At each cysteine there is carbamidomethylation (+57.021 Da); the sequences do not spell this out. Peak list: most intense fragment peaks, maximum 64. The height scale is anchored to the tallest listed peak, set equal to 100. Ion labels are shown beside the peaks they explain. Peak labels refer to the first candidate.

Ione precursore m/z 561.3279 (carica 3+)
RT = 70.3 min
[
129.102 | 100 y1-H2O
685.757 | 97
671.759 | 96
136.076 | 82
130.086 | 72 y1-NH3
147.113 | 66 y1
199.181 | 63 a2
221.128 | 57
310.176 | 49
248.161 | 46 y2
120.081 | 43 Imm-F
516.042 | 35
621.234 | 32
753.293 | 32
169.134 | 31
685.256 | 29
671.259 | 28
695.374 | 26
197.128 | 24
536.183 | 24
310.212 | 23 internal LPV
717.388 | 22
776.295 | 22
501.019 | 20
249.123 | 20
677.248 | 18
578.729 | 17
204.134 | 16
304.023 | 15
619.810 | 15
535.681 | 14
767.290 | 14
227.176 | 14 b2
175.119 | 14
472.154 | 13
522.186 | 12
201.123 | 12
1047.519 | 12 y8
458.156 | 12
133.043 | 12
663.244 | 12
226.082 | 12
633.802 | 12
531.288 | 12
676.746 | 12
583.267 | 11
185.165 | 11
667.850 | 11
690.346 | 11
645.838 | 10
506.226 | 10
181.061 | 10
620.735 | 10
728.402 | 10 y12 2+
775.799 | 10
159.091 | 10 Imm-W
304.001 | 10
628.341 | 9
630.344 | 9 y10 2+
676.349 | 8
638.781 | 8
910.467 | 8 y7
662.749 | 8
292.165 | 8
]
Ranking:
#1 LLPVLVHTFWIDTK (highly likely, 90%)
PTMs: none; Elemental formula: C83H128N18O19; Mass error: +0.9 ppm; Bond coverage: 6 of 13; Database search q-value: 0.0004; Taxon: Homo sapiens; Observed mass: 1680.962 Da; Order not shown by the fragments: P3-V4, L5-V6, T8-D12

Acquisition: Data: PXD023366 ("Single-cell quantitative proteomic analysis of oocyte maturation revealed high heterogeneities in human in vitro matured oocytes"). This sample is of Homo sapiens origin. Sample conditions: material: oocyte (single cell); time: metaphase II; treatment: in vivo maturation. The protein sample was treated with trypsin for digestion. Fragmentation by HCD; spectra measured on Q Exactive HF.